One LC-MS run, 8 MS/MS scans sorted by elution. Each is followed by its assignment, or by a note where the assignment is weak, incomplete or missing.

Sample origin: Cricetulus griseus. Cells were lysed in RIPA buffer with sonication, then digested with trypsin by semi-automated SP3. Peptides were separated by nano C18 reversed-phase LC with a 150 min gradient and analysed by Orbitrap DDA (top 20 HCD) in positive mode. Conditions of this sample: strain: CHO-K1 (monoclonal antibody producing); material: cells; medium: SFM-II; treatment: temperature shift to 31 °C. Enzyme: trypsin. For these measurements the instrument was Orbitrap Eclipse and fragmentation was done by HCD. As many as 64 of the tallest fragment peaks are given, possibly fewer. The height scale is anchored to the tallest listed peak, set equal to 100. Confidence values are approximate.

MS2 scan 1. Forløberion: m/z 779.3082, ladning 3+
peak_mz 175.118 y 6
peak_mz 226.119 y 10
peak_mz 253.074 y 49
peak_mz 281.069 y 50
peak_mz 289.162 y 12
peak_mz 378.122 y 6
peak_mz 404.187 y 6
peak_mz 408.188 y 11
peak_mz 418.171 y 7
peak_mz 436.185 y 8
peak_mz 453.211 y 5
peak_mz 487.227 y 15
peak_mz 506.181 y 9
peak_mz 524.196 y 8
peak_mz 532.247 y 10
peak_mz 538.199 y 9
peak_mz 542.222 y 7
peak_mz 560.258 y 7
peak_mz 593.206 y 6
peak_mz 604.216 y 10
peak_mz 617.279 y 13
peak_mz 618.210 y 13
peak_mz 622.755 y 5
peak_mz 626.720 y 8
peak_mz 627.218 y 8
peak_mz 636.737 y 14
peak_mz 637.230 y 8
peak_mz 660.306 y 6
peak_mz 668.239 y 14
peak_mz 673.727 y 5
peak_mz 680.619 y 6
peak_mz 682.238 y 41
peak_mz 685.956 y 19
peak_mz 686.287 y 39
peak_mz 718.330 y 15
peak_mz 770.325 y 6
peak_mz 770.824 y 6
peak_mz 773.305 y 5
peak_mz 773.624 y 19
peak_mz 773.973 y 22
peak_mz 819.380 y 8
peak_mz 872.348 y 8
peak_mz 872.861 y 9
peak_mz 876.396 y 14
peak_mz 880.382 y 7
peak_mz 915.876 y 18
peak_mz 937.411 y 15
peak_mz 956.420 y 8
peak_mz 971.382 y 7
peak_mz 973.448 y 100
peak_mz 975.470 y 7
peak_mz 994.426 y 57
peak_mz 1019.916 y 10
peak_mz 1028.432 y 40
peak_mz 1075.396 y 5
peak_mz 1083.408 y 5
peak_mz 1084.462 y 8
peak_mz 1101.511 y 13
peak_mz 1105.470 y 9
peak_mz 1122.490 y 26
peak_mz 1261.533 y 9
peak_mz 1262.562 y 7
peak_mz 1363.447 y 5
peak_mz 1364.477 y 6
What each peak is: 175.118 (y1), 560.258 (y4), 617.279 (y5), 718.330 (y6), 819.380 (y7), 876.396 (y8), 973.448 (y9), 487.227 (y9 2+), 1101.511 (y10), 1261.533 (y11), 872.348 (y15 2+), 915.876 (y16 2+), 1028.432 (y18 2+), 685.956 (y18 3+), 281.069 (b2), 378.122 (b3), 506.181 (b4), 593.206 (b5), 1075.396 (b9), 538.199 (b9 2+), 618.210 (b10 2+), 1363.447 (b11), 682.238 (b11 2+), 956.420 (y9-NH3), 622.755 (y11-NH3 2+), 770.824 (y13-H2O 2+), 971.382 (y17-NH3 2+), 1019.916 (y18-NH3 2+), 673.727 (b11-NH3 2+), 253.074 (a2), 773.305 (p-H2O 3+), 773.624 (p-NH3 3+), 226.119 (internal PQ), 686.287 (y18 3+ isotope)
Best match: C[Pyro-carbamidomethyl]HPQSGQC[Carbamidomethyl]HC[Carbamidomethyl]QPGTTGPQC[Carbamidomethyl]R
Probability correct: 0.75
Lower-ranked matches: nothing close

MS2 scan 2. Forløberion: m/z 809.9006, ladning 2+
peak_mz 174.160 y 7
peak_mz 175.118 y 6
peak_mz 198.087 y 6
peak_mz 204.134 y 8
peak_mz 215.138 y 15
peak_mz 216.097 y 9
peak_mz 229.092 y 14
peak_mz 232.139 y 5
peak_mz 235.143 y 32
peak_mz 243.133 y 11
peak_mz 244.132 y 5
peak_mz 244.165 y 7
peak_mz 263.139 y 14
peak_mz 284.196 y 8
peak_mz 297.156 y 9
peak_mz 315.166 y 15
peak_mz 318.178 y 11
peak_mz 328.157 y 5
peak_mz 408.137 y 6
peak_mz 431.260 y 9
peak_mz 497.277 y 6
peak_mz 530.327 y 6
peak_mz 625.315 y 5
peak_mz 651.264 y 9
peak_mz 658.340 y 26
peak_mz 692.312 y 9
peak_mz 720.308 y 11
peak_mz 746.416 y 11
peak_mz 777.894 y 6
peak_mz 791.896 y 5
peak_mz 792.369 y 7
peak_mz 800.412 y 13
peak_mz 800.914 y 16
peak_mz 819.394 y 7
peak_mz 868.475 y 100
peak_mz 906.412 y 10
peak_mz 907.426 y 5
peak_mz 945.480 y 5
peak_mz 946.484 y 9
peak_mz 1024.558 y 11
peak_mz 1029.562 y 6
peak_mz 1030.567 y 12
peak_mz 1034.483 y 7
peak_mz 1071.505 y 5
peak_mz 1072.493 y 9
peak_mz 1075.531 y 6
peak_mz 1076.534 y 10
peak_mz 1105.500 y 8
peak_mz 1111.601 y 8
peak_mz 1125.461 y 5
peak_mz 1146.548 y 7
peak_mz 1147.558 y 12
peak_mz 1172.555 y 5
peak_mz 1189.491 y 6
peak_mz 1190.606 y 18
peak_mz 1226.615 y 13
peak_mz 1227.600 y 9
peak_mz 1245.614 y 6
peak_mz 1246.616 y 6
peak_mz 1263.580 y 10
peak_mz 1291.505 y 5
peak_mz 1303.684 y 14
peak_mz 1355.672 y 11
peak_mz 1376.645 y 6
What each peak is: 244.165 (y2), 658.340 (y6), 868.475 (y8), 1024.558 (y10), 1111.601 (y11), 1226.615 (y12), 1355.672 (y13), 263.139 (b2), 651.264 (b6), 235.143 (a2), 800.412 (p-H2O 2+), 408.137 (internal YED), 625.315 (internal PLPTES), 800.914 (p-H2O 2+ isotope)
Best match: VYEDSGVPLPTESPK via the M+1 peak
Probability correct: 0.99
Lower-ranked matches: nothing close
Calculated monoisotopic mass: 1616.7934 Da
Order not shown by the fragments: V1-Y2, P8-L9, P10-S13, P14-K15

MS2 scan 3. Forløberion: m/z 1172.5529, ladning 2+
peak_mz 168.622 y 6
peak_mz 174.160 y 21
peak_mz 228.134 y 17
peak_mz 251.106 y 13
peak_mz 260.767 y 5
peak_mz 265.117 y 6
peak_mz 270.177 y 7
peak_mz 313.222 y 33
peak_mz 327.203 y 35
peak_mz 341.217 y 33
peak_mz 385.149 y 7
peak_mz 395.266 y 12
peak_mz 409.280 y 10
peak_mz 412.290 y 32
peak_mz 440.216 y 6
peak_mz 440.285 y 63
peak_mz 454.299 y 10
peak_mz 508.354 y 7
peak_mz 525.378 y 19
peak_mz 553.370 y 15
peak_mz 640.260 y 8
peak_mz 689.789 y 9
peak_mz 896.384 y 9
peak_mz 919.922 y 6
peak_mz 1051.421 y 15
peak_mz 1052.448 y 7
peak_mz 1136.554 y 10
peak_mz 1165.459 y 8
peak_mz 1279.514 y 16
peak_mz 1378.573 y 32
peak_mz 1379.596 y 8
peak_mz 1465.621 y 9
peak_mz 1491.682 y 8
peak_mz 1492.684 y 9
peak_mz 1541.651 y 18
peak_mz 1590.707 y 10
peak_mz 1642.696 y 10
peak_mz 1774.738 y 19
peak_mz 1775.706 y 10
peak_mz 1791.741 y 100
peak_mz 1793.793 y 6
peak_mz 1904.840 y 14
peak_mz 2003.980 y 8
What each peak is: 251.106 (y2), 1465.621 (y12), 1791.741 (y15), 896.384 (y15 2+), 1904.840 (y16), 228.134 (b3), 341.217 (b4), 440.285 (b5), 553.370 (b6), 313.222 (a4), 412.290 (a5), 525.378 (a6), 265.117 (internal YT), 327.203 (internal GGIV), 440.216 (internal LPND)
Best match: LGGIVLPNDGQC[Carbamidomethyl]HLENNVYTM
Probability correct: 0.90
Lower-ranked matches: nothing close
Calculated monoisotopic mass: 2343.0988 Da
From protein: Integrin beta (Itgb1, G3HZ55)
Order not shown by the fragments: L1-G3, P7-D9, G10-Y19, T20-M21

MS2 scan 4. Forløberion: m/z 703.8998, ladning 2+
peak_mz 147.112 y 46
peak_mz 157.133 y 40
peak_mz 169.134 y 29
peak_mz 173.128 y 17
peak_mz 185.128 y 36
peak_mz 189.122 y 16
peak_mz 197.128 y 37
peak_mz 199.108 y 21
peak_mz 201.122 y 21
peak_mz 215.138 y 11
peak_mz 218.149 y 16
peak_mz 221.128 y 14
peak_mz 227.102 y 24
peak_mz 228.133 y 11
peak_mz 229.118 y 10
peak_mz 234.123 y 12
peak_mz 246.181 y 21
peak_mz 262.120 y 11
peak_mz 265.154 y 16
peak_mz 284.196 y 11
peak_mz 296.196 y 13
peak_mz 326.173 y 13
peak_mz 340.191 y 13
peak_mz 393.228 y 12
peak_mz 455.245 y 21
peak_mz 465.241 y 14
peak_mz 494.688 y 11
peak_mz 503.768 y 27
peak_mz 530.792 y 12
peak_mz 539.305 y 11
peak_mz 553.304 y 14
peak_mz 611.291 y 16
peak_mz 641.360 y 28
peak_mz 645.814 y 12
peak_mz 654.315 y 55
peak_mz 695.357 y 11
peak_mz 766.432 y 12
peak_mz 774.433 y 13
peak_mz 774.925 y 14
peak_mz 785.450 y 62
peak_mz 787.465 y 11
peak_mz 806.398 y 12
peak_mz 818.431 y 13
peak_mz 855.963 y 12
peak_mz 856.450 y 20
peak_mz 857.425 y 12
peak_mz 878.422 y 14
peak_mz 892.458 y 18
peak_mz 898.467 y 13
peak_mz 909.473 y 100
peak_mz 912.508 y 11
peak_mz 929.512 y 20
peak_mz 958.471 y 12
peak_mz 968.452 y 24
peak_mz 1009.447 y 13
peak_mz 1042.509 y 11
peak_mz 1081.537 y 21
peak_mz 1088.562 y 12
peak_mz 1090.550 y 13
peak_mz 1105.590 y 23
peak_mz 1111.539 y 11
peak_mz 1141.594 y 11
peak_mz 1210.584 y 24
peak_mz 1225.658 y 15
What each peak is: 189.122 (y2), 766.432 (y8), 228.133 (b3), 641.360 (b7), 909.473 (b10), 1105.590 (b12), 284.196 (y3-H2O), 892.458 (b10-NH3), 1088.562 (b12-NH3)
Best match: LGGLTQAPGNPVLAV
Probability correct: 0.80
Lower-ranked matches: nothing close

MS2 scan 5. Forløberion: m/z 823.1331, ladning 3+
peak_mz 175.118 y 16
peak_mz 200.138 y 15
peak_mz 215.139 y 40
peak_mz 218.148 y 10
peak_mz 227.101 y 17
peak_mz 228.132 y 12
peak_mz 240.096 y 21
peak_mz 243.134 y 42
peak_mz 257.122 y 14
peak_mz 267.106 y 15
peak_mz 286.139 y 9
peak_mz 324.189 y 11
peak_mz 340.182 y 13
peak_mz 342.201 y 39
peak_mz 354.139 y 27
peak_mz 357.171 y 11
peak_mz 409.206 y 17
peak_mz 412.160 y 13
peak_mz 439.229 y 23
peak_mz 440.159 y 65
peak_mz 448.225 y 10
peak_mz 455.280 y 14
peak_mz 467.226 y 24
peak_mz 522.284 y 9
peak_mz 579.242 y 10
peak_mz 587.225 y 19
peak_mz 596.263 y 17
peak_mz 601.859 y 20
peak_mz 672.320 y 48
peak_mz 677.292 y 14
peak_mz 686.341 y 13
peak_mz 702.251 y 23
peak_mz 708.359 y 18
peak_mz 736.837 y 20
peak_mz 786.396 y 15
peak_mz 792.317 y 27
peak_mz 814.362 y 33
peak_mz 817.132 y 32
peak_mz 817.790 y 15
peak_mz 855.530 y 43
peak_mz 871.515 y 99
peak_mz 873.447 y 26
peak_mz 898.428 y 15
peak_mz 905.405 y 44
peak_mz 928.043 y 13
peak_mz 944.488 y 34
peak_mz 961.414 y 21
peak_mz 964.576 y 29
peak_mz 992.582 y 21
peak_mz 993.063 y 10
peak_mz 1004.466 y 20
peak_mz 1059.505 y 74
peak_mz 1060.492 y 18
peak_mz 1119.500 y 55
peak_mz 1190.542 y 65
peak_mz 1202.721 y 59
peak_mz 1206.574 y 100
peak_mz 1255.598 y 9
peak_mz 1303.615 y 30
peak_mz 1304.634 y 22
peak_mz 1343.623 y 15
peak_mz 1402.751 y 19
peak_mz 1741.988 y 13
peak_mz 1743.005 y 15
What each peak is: 218.148 (y2), 855.530 (y8), 992.582 (y9), 1202.721 (y11), 601.859 (y11 2+), 1741.988 (y16), 871.515 (y16 2+), 928.043 (y17 2+), 257.122 (b2), 200.138 (y2-H2O), 240.096 (b2-NH3), 354.139 (b3-NH3), 467.226 (b4-NH3), 596.263 (b5-NH3), 708.359 (b6-H2O), 817.132 (p-H2O 3+), 340.182 (internal EIP), 357.171 (internal NIE), 1743.005 (y16 isotope)
Best match: QQNIEIPEISLPIHPIITNVAK
Probability correct: 0.90
Lower-ranked matches: nothing close
Calculated monoisotopic mass: 2466.3846 Da
Order not shown by the fragments: N3-E5, P7-L11, P12-I13, P15-V20, A21-K22

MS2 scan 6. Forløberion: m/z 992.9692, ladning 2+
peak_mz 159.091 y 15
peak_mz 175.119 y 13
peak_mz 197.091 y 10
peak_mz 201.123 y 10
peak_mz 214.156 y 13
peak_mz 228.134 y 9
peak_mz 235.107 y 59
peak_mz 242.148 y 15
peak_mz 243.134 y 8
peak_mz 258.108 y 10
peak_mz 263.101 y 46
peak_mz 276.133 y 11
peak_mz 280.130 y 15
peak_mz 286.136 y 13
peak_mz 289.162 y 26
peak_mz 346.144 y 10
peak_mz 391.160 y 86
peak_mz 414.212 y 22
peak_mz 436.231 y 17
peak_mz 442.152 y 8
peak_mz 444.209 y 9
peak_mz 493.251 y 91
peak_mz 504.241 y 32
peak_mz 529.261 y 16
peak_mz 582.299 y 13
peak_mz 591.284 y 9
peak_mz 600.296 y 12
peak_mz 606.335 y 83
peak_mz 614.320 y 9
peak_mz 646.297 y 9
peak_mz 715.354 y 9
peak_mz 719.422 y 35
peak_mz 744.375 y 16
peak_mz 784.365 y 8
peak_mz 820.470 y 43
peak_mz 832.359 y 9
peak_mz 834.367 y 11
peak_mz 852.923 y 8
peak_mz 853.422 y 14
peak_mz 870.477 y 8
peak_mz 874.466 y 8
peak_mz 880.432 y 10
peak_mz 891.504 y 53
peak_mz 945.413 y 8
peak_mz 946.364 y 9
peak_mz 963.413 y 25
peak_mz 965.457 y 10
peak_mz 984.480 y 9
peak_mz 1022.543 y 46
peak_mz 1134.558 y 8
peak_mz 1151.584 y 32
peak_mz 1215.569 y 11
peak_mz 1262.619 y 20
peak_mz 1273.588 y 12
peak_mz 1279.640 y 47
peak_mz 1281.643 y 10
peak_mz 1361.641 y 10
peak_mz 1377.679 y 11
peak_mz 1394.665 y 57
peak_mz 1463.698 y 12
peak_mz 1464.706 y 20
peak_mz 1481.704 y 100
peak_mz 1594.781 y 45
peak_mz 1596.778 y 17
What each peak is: 175.119 (y1), 289.162 (y2), 436.231 (y3), 493.251 (y4), 606.335 (y5), 719.422 (y6), 820.470 (y7), 891.504 (y8), 1022.543 (y9), 1151.584 (y10), 1279.640 (y11), 1394.665 (y12), 1481.704 (y13), 1594.781 (y14), 263.101 (b2), 391.160 (b3), 504.241 (b4), 591.284 (b5), 834.367 (b7), 963.413 (b8), 874.466 (y8-NH3), 1134.558 (y10-NH3), 1262.619 (y11-NH3), 1463.698 (y13-H2O), 852.923 (y15-H2O 2+), 853.422 (y15-NH3 2+), 946.364 (b8-NH3), 235.107 (a2), 201.123 (internal LS), 214.156 (internal QL-CO), 242.148 (internal QL), 258.108 (internal QE), 276.133 (internal FQ), 444.209 (internal QLSD), 1464.706 (y13-H2O isotope)
Best match: DFQLSDQEMATILGFNR
Probability correct: 0.99
Lower-ranked matches: nothing close
Calculated monoisotopic mass: 1983.9360 Da
From protein: Aldose reductase-related protein 2 (AKR1B8, O08782)
Order not shown by the fragments: D1-F2

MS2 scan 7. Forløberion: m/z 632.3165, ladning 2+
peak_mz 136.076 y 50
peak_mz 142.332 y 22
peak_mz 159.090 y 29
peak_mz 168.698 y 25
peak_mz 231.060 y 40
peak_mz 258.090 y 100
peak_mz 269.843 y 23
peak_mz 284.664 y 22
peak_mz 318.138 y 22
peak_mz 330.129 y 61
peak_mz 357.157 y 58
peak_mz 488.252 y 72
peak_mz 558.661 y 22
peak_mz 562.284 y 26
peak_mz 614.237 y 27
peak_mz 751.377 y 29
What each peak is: 488.252 (y4), 231.060 (b2), 330.129 (b3), 357.157 (internal VPC[Carbamidomethyl])
Best match: DDVFLSVPC[Carbamidomethyl]VL
Probability correct: 0.80
Lower-ranked matches: nothing close

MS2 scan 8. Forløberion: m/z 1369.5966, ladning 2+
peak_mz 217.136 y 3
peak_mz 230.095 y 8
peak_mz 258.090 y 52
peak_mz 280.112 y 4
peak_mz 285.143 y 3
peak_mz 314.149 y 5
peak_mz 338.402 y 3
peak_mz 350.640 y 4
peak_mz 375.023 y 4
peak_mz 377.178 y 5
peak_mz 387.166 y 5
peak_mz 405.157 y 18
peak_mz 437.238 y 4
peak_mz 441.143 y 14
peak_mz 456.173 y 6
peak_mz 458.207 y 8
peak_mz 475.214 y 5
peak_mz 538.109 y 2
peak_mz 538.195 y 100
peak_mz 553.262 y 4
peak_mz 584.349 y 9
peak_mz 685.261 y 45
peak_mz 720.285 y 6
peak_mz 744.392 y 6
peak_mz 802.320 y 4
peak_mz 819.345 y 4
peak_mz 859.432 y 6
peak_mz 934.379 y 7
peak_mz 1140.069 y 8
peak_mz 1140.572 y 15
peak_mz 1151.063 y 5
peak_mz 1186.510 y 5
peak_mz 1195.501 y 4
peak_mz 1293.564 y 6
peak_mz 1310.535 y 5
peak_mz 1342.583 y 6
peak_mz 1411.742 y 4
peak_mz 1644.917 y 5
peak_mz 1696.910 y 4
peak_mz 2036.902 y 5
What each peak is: 441.143 (y3), 538.195 (y4), 685.261 (y5), 475.214 (b4), 744.392 (b7), 859.432 (b8), 2036.902 (b18-NH3), 217.136 (a2), 230.095 (internal PC[Carbamidomethyl]-CO), 258.090 (internal PC[Carbamidomethyl]), 377.178 (internal YVN), 405.157 (internal FPC[Carbamidomethyl]), 456.173 (internal DPDQ), 720.285 (internal PDQDTY)
Best match: IMTELGVDPDQDTYVNYVFPC[Carbamidomethyl]FD
Probability correct: 0.90
Lower-ranked matches: nothing close
Calculated monoisotopic mass: 2737.1928 Da
From protein: Leucine-rich PPR motif-containing protein, mitochondrial (Lrpprc, G3GV47)
Order not shown by the fragments: I1-E4, L5-V7, P9-V18, C21-D23